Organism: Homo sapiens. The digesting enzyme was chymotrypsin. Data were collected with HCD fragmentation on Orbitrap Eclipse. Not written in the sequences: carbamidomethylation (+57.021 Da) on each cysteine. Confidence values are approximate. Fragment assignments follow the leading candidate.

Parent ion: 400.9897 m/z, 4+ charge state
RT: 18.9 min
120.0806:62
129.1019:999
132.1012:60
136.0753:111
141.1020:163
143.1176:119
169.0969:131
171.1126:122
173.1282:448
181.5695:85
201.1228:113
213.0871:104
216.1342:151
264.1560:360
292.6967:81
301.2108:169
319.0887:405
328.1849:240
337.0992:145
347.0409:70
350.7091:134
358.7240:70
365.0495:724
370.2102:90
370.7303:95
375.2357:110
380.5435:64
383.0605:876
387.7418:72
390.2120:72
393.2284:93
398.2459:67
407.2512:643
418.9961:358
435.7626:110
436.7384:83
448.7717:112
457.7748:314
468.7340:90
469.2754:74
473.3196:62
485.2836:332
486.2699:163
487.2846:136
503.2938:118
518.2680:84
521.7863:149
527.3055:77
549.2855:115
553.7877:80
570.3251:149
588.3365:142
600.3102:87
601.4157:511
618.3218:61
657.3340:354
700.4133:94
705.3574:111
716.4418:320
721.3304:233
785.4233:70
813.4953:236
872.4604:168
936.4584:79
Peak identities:
y1	132.1012
y2-H2O	171.1126
a2	173.1282
b2	201.1228
y5-NH3++	292.6967
y5++	301.2108
y6++	358.7240
y7-H2O++	398.2459
y7++	407.2512
y8-H2O++	448.7717
y8++	457.7748
b5-H2O	469.2754
y4	473.3196
b5	487.2846
b6-H2O	570.3251
b6	588.3365
y5	601.4157
y6	716.4418
y7	813.4953
Match: SLKGTTVTPDKRKGL (secure, 99%)
PTMs: none
Formula: C69H125N21O22
Calculated mass: 1599.9308 Da
Mass error: -0.7 ppm
Intensity explained: 31%
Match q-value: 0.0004
Precursor neutral mass: 1599.930 Da
Order not fixed by the main ion series: S1-L2, K3-T5, R12-G14